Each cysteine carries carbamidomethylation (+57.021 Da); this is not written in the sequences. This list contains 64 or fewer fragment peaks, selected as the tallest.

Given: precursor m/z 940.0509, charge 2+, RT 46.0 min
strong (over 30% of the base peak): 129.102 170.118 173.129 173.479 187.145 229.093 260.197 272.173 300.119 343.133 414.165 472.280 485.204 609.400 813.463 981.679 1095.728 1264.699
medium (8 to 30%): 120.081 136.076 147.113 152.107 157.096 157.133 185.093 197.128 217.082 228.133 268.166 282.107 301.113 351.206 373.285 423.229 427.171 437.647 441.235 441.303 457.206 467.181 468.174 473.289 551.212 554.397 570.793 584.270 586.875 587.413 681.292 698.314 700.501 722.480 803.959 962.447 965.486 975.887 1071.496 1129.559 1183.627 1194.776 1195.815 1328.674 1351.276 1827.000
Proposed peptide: TVPSDNAVNPAILK[+86.0368]LLK
Assignment confidence: strong
Modified residues: hydroxyisobutyrylation on K14
Molecular formula: C85H147N21O26
Mass error: +2.5 ppm
Matched intensity: 37%
Species: Mus musculus
Neutral mass: 1878.087 Da
Order taken from the database: T1-A7, P10-I12
Identified fragments: y1-H2O 129.10 | y1 147.11 | a2 173.13 | y2 260.20 | internal PSD 300.12 | internal DNA 301.11 | y3 373.29 | internal PSDN 414.17 | internal PSDNA 485.20 | internal ILK[+86.0368]L 554.40 | internal PSDNAV 584.27 | y4 587.41 | internal PAILK[+86.0368] 609.40 | y5 700.50 | internal PAILK[+86.0368]L 722.48 | y8 981.68 | y9 1095.73 | y10 1194.78

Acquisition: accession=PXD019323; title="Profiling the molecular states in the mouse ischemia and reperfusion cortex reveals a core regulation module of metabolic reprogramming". The sample comes from Mus musculus. Proteins were proteolysed with trypsin. Spectra were recorded on Q Exactive Plus using HCD fragmentation.